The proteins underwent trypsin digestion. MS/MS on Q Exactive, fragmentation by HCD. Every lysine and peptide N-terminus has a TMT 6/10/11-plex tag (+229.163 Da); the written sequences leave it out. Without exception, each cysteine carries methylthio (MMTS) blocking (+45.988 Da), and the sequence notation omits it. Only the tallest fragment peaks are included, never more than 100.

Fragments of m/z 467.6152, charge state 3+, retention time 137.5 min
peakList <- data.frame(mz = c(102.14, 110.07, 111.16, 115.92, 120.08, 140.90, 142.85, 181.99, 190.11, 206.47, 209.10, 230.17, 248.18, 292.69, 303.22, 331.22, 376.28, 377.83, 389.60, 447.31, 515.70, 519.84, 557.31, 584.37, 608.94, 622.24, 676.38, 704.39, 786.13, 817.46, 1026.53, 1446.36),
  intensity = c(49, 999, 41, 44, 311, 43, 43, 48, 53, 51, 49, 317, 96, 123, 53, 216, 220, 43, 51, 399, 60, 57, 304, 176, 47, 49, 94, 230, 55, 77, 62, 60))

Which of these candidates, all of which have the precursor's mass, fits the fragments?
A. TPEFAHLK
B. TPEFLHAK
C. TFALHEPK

B. The number of matched b and y ions is 4 for A, 8 for B and 2 for C.

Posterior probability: 99%
Peak labels:
376.28 → y1
447.31 → y2
584.37 → y3
292.69 → y3++
331.22 → b1
557.31 → b3
704.39 → b4
817.46 → b5
303.22 → a1
676.38 → a4
209.10 → int HA
110.07 → imm(H)
120.08 → imm(F)
230.17 → intact tag